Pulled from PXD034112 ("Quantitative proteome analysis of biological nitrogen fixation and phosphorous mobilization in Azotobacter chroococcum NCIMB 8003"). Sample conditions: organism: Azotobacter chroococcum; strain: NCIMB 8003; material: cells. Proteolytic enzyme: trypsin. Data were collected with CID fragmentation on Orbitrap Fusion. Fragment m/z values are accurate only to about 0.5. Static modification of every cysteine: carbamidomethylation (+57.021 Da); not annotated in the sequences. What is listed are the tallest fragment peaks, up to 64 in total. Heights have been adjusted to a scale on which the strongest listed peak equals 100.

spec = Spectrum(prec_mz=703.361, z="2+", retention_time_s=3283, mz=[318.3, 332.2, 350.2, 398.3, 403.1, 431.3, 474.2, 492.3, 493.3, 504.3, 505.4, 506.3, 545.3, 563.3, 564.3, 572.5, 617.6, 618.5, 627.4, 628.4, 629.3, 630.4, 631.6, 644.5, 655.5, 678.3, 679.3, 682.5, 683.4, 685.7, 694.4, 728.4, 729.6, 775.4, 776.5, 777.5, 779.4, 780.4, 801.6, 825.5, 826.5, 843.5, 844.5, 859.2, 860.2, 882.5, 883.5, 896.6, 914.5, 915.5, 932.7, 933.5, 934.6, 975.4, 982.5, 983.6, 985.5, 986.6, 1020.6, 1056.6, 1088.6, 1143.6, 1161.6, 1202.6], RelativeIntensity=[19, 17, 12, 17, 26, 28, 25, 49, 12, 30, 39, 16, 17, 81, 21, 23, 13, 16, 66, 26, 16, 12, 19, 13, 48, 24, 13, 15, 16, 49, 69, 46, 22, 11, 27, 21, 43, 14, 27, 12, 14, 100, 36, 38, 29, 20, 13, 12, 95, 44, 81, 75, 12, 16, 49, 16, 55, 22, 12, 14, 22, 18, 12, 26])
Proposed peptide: DFSAAADTPVLNGK
P(correct): 99%
Modifications: none
Elemental formula: C61H96N16O22
Calculated mass: 1404.6885 Da
Backbone bonds with an ion: 10 of 13
Observed mass: 1404.707 Da
Order not shown by the fragments: D1-F2, P9-V10, G13-K14
Peak annotations: 318.3 y3 | 332.2 b3-H2O | 350.2 b3 | 403.1 b4-H2O | 431.3 y4 | 474.2 b5-H2O | 492.3 b5 | 493.3 b5 13C | 545.3 b6-H2O | 563.3 b6 | 564.3 b6 13C | 572.5 y12++ | 627.4 y6 | 628.4 y6 13C | 678.3 b7 | 679.3 b7 13C | 694.4 p-H2O++ | 728.4 y7 | 729.6 y7 13C | 779.4 b8 | 780.4 b8 13C | 825.5 y8-H2O | 826.5 y8-NH3 | 843.5 y8 | 844.5 y8 13C | 914.5 y9 | 915.5 y9 13C | 975.4 b10 | 985.5 y10 | 986.6 y10 13C | 1056.6 y11 | 1088.6 b11 | 1143.6 y12 | 1202.6 b12